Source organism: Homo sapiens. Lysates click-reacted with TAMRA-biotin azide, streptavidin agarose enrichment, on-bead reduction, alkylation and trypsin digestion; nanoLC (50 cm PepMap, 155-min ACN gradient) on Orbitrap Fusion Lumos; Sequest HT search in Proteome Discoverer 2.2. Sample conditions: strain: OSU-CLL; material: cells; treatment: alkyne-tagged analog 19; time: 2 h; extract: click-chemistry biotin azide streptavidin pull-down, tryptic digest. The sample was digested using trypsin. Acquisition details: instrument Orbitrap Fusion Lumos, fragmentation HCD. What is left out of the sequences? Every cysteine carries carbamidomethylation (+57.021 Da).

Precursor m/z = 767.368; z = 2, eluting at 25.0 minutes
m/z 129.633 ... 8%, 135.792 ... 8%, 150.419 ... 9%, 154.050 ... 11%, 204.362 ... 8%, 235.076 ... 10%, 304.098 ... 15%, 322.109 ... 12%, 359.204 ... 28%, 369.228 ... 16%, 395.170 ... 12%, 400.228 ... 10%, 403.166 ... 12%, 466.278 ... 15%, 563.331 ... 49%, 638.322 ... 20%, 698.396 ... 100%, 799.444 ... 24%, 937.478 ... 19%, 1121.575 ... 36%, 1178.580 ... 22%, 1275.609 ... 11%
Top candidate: SGGGPGPSGSETPPPPR
Match confidence: probable
Intensity explained: 41%
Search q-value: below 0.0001
Protein: Inositol-trisphosphate 3-kinase B (ITPKB, P27987)
Taxon: Homo sapiens
Precursor neutral mass: 1532.721 Da
Explained peaks: 369.228 y3 | 395.170 b6-H2O | 466.278 y4 | 563.331 y5 | 638.322 y13++ | 937.478 y9 | 1121.575 y11 | 1178.580 y12